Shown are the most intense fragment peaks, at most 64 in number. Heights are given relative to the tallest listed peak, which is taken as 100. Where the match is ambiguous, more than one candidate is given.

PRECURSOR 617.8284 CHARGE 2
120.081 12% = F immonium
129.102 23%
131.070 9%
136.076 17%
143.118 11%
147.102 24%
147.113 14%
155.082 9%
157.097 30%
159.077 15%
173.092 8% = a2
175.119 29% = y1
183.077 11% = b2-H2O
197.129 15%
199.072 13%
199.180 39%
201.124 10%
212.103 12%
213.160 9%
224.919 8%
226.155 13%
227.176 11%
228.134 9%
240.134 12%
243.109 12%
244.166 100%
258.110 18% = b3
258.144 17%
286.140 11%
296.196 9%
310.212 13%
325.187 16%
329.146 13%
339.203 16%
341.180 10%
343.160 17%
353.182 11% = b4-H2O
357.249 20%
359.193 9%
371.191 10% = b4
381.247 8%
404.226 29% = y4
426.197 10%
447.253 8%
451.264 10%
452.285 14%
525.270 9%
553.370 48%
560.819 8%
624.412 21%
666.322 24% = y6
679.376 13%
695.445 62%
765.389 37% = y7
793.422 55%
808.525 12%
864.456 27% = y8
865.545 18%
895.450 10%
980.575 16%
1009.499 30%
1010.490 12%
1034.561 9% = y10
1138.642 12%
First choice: EAGLVVFDAASR (firm)
Precursor mass error: +5.6 ppm
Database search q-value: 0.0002
Protein: Uncharacterized protein (CHLRE_10g423600v5, A0A2K3D9D5)
Organism: Chlamydomonas reinhardtii
Order not fixed by the main ion series: E1-A2, F7-D8, A9-S11
Probable second peptide in the scan: LINSELDYIR [z=2] - b2 227.176, y3 451.264, y5 679.376, y7 895.450, y8 1009.499

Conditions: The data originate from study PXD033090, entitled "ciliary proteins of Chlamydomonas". Sample from Chlamydomonas reinhardtii. Sample details: strain: 21gr (CC-1690, mt+); genotype: wild type; material: cilia. The digest was prepared with trypsin. Fragmentation by HCD; spectra measured on Q Exactive HF.